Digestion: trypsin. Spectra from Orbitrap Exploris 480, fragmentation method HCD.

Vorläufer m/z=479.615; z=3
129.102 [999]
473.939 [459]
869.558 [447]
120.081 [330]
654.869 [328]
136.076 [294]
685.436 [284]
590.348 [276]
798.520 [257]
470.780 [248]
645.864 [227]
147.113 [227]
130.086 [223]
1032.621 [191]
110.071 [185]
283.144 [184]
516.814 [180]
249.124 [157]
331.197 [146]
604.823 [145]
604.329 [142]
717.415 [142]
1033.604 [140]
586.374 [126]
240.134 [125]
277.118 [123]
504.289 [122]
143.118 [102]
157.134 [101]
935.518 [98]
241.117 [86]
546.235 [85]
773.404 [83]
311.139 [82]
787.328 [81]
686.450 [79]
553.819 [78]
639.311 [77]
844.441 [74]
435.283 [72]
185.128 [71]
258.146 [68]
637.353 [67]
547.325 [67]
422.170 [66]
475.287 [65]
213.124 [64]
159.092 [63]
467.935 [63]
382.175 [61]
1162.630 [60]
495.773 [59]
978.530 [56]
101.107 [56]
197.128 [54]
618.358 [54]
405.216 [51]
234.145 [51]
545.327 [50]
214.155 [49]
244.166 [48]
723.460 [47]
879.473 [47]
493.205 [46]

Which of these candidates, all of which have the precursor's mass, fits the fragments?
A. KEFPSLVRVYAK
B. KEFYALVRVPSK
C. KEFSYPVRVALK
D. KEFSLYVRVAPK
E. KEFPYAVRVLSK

Which one? B, KEFYALVRVPSK.

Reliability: 0.99
Ions assigned: 101.107 -> a1, 120.081 -> imm. F, 129.102 -> y1-H2O, 130.086 -> y1-NH3, 136.076 -> imm. Y, 147.113 -> y1, 157.134 -> AL-CO internal, 185.128 -> AL internal, 197.128 -> VP internal, 234.145 -> y2, 240.134 -> b2-H2O, 241.117 -> b2-NH3, 249.124 -> EF-CO internal, 258.146 -> b2, 277.118 -> EF internal, 283.144 -> FY-CO internal, 311.139 -> FY internal, 331.197 -> y3, 382.175 -> FYA internal, 405.216 -> b3, 435.283 -> y8^2, 473.939 -> p-NH3^3, 495.773 -> b8-NH3^2, 504.289 -> b8^2, 516.814 -> y9^2, 553.819 -> b9^2, 590.348 -> y10^2, 637.353 -> b11-NH3^2, 639.311 -> b5, 645.864 -> b11^2, 654.869 -> y11^2, 685.436 -> y6, 798.520 -> y7, 869.558 -> y8, 1032.621 -> y9